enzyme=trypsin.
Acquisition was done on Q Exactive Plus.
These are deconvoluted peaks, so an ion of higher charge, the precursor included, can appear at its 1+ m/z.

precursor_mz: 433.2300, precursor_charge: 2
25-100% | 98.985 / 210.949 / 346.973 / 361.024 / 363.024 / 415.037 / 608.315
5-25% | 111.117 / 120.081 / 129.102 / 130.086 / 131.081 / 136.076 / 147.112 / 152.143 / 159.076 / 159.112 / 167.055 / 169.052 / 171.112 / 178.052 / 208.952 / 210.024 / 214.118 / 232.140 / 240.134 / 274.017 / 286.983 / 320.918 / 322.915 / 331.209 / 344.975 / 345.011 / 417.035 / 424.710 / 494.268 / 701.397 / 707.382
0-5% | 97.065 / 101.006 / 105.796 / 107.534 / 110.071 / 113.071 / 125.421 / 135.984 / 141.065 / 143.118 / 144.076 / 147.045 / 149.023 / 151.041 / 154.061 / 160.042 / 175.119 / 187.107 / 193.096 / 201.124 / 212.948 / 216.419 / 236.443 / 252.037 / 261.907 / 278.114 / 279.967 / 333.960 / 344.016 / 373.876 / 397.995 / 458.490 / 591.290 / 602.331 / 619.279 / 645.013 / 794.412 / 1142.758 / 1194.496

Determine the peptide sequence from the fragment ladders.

The 2+ precursor ion, m/z 433.2300, has neutral mass 864.445 Da.

y series, read from the C-terminus, starting from water plus a proton (19.018):
y1 175.119: +156.101 = R
y2 232.140: +57.021 = G
y3 331.209: +99.069 = V
y4 494.268: +163.059 = Y
y5 608.315: +114.047 = N
y6 707.382: +99.067 = V
y7 794.412: +87.030 = S
Whole peptide (MH+) minus the last y ion: 71.04 = A

Peptide match ASVNYVGR; calc. mass 864.445 Da.

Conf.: 99%
Peak assignments: 131.081 = a_2 | 136.076 = imm Y | 141.065 = b_2-18 | 159.076 = b_2 | 175.119 = y_1 | 232.140 = y_2 | 240.134 = b_3-18 | 331.209 = y_3 | 494.268 = y_4 | 591.290 = y_5-17 | 608.315 = y_5 | 707.382 = y_6 | 794.412 = y_7